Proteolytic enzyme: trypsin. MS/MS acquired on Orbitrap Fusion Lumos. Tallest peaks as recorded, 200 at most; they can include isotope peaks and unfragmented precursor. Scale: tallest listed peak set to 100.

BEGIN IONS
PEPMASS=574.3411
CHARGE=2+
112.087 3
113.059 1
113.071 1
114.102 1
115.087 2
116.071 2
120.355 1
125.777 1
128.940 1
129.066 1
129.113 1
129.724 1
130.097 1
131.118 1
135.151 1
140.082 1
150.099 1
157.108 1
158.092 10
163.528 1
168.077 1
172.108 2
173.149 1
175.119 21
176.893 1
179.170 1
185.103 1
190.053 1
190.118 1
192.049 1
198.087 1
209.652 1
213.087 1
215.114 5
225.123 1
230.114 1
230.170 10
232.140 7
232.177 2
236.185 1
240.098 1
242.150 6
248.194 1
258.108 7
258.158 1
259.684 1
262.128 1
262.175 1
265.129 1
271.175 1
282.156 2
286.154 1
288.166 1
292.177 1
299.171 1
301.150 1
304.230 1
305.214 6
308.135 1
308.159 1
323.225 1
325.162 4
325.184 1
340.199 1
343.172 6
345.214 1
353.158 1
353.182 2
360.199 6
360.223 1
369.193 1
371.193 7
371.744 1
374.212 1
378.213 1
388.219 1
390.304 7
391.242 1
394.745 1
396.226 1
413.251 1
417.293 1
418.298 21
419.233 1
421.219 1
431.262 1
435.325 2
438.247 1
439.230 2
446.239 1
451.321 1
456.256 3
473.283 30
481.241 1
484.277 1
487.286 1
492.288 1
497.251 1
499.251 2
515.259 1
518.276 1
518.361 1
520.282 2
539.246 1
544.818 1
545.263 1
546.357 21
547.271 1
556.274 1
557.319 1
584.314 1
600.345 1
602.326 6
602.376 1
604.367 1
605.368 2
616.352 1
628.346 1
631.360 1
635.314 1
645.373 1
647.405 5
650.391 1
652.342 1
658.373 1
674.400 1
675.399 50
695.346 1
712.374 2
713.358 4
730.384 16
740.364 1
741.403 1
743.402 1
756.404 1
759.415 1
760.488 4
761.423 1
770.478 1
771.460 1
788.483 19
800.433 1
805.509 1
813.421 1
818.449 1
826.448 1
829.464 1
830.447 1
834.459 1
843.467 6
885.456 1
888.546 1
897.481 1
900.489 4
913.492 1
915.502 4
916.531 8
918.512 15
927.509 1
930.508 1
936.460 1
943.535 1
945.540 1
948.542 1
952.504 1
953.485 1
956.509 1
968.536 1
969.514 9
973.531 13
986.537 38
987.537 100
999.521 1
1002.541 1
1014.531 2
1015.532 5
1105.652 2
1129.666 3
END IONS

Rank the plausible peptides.
[TMTpro]-LQELQGR (good) or [TMTpro]-LQEIQGR (speculative)
I/L variants: identical fragment masses.

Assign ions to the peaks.
y1 at 175.119, y2 at 232.140, y3 at 360.199, y4 at 473.283, y5 at 602.326, y6 at 730.384, b1 at 418.298, b2 at 546.357, b3 at 675.399, b4 at 788.483, y1-H2O at 157.108, y1-NH3 at 158.092, y2-NH3 at 215.114, y3-NH3 at 343.172, y4-NH3 at 456.256, y5-H2O at 584.314, y6-H2O at 712.374, y6-NH3 at 713.358, b3-NH3 at 658.373, b4-H2O at 770.478, b4-NH3 at 771.460, a1 at 390.304, a2 at 518.361, a3 at 647.405, a4 at 760.488, int. QE-CO at 230.114, int. QE-H2O at 240.098, int. LQ at 242.150, int. QE at 258.108, int. LQG at 299.171, int. QEL-H2O at 353.182, int. QEL at 371.193, int. QELQ at 499.251, imm R-NH3 at 112.087, imm R at 129.113, whole tag at 305.214, reporter ion at 135.151